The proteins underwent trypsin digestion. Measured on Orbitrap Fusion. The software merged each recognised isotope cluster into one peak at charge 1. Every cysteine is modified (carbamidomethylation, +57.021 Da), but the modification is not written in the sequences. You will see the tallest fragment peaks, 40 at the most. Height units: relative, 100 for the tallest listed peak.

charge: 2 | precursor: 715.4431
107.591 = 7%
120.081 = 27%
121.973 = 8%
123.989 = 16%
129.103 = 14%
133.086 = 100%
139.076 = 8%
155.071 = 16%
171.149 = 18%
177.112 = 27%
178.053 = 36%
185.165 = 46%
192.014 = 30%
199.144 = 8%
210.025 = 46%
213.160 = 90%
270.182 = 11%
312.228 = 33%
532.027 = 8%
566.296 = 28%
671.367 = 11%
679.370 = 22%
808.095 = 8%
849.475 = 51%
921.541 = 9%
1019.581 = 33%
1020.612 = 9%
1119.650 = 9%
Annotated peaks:
566.30 y6
679.37 y7
849.48 y9
1019.58 y11
213.16 b2
312.23 b3
129.10 y1-H2O
185.17 a2
171.15 int VV-CO
199.14 int VV
270.18 int VGL
120.08 immonium F
What it could be:
1. LVVVGLGLIGGSFAK (prob. 90%)
Formula: C68H116N16O17
Error: +0.8 ppm
Bonds covered: 6 of 14
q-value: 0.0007
Observed mass: 1428.872 Da